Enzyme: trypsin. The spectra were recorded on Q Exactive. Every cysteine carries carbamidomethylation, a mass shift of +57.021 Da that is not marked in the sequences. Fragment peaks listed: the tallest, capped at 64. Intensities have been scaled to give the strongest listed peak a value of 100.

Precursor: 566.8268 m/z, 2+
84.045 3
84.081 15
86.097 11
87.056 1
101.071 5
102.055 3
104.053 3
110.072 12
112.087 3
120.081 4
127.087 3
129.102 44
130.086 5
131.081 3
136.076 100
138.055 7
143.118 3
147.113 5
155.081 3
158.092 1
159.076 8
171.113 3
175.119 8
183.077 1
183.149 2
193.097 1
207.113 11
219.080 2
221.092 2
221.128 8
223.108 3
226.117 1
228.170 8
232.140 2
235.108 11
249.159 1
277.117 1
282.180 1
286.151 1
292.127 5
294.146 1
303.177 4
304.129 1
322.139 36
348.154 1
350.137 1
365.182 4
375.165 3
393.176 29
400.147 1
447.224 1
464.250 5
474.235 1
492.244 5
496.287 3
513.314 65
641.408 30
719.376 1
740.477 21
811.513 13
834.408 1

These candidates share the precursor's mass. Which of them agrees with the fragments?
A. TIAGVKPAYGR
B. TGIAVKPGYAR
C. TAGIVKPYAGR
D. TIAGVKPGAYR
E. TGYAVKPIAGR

(E)

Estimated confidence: 99%
Peaks accounted for:
  84.081 immonium K-NH3
  86.097 immonium L/I
  112.087 immonium R-NH3
  131.081 a2
  136.076 immonium Y
  143.118 int(AV-CO)
  158.092 y1-NH3
  159.076 b2
  171.113 int(AV)
  175.119 y1
  193.097 int(GY-CO)
  207.113 int(YA-CO)
  221.092 int(GY)
  228.170 int(VK)
  232.140 y2
  235.108 int(YA)
  282.180 int(PIA)
  286.151 y3-NH3
  292.127 int(GYA)
  294.146 a3
  303.177 y3
  304.129 b3-H2O
  322.139 b3
  365.182 a4
  375.165 b4-H2O
  393.176 b4
  464.250 a5
  474.235 b5-H2O
  492.244 b5
  496.287 y5-NH3
  513.314 y5
  641.408 y6
  740.477 y7
  811.513 y8